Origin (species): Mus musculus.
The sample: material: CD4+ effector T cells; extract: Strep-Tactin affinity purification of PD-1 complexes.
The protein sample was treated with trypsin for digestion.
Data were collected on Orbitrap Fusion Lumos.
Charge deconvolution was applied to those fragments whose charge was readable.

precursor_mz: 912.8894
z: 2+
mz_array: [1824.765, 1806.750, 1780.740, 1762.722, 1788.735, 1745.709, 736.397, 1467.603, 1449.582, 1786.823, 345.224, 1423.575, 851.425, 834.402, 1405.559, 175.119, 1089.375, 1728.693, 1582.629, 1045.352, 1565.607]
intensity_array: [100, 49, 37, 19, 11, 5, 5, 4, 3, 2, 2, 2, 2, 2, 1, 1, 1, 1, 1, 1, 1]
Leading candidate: NKDQGTYEDYVEGLR with a calcium ion in place of two protons (+37.947 Da) (unlocalised)
Confidence in the match: possible, 40%
Not ruled out: something else [possible, 60%]
Measured neutral mass: 1823.764 Da
Fragment assignments:
- 1824.765: p
- 736.397: y(6)
- 1467.603: y(12)
- 1449.582: y(12)-18
- 345.224: y(3)
- 851.425: y(7)
- 834.402: y(7)-17
- 175.119: y(1)
- 1089.375: b(9)
- 1582.629: y(13)
- 1565.607: y(13)-17